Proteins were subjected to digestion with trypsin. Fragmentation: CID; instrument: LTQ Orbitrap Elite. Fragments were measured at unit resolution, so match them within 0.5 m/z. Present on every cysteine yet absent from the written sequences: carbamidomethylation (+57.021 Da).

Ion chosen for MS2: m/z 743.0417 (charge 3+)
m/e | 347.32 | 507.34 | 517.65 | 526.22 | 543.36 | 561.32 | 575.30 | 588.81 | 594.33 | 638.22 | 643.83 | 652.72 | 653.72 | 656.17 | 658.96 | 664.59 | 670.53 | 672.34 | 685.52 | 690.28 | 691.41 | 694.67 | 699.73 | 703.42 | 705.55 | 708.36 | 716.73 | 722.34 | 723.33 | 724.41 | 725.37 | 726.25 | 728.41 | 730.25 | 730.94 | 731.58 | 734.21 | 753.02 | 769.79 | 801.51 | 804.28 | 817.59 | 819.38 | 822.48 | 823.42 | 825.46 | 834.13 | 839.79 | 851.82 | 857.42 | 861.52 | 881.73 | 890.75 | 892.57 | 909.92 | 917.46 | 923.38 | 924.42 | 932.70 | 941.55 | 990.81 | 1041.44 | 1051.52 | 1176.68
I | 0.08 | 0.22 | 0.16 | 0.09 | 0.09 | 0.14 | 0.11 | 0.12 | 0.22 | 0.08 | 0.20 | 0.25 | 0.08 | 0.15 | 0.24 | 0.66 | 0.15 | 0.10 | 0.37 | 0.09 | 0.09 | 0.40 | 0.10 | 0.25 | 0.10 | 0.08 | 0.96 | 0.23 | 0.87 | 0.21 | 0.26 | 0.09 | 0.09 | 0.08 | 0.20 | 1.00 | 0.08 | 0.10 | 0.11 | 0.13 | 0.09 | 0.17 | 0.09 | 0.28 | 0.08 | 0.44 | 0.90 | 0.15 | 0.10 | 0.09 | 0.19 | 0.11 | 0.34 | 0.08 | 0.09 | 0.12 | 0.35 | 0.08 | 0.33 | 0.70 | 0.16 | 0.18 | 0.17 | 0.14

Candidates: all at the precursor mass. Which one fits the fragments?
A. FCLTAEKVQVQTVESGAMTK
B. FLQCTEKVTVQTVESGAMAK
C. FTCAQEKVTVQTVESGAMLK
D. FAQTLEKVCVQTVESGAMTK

D, sequence FAQTLEKVCVQTVESGAMTK.

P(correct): 0.99
Marked peaks: 347.32 = b3, 507.34 = y5, 526.22 = y10^2, 543.36 = b5-18, 561.32 = b5, 588.81 = b10^2, 594.33 = y6, 643.83 = b11-18^2, 656.17 = y12^2, 672.34 = b6-18, 690.28 = b6, 703.42 = b12^2, 705.55 = y13^2, 723.33 = y7, 724.41 = y7 iso1, 753.02 = b13^2, 817.59 = b14^2, 822.48 = y8, 823.42 = y8 iso1, 834.13 = y15^2, 890.75 = y16^2, 917.46 = b8, 923.38 = y9, 924.42 = y9 iso1, 990.81 = b18^2, 1051.52 = y10, 1176.68 = b10